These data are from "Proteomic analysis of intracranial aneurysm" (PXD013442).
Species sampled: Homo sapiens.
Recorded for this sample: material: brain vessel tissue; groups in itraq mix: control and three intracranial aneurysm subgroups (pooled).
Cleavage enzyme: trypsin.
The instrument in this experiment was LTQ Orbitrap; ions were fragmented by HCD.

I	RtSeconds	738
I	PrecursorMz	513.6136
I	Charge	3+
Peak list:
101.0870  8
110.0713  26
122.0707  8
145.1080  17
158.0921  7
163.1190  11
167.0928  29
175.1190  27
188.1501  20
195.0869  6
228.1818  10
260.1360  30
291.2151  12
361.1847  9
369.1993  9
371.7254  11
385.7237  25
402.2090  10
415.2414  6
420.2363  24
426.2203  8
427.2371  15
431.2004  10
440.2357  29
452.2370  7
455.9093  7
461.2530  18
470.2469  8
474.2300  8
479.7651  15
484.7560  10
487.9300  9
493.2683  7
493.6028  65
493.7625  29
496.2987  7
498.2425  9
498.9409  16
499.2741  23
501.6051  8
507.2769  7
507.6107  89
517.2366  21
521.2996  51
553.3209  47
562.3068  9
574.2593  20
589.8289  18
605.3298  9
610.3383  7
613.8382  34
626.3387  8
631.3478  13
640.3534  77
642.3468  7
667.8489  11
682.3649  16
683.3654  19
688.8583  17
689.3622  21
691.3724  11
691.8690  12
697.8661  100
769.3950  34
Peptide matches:
1) (itraq4)-DTHK(itraq4)SEIAH(cam)R [strong]
Elemental formula: C59[13C]6H107N21[15N]2O20
Monoisotopic mass: 1537.8205 Da
Error: -1.0 ppm
Explained intensity: 49%
Cleavages seen: 9 of 9
Species: Bos taurus
Peak identities: {"110.0713": "imm(H)", "145.1080": "cleaved tag", "158.0921": "y1-17", "175.1190": "y1", "260.1360": "b1", "361.1847": "b2", "369.1993": "y2", "385.7237": "b4(2+)", "420.2363": "b5-18(2+)", "427.2371": "y9(3+)", "440.2357": "y3", "470.2469": "a3", "484.7560": "b6-18(2+)", "493.7625": "b6(2+)", "498.2425": "b3", "507.6107": "precursor-18(3+)", "521.2996": "y7(2+)", "553.3209": "y4", "589.8289": "y8(2+)", "626.3387": "HK(itraq4)SE internal", "631.3478": "y9-18(2+)", "640.3534": "y9(2+)", "682.3649": "y5", "769.3950": "y6"}